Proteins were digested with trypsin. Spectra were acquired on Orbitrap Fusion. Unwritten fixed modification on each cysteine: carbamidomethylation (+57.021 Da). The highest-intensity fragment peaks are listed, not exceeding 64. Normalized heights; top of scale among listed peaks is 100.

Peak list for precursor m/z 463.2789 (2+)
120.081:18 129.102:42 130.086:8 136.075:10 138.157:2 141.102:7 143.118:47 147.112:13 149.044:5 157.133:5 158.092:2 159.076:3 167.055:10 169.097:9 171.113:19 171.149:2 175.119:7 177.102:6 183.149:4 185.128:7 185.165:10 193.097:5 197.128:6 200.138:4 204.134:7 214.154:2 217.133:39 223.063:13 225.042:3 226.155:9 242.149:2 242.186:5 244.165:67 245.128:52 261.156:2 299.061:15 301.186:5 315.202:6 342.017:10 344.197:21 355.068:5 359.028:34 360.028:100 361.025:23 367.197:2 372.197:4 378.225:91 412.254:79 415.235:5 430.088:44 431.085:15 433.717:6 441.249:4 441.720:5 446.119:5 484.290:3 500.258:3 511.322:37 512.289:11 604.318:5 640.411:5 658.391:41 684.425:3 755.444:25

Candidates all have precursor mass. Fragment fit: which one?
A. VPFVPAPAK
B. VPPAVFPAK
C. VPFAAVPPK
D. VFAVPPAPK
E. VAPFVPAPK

E

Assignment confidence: 99%
Explained peaks:
378.225  y(7)++
412.254  y(4)+
244.165  y(2)+
245.128  internal PF
143.118  a(2)+
129.102  y(1)-H2O+
658.391  y(6)+
217.133  internal PF-CO
511.322  y(5)+
755.444  y(7)+
344.197  internal PFV
171.113  b(2)+
120.081  imm F
147.112  y(1)+
512.289  internal PFVPA
169.097  internal AP
226.155  y(2)-H2O+
130.086  y(1)-NH3+
141.102  internal AP-CO
315.202  y(3)+
197.128  internal VP
415.235  b(4)+
441.249  internal PFVP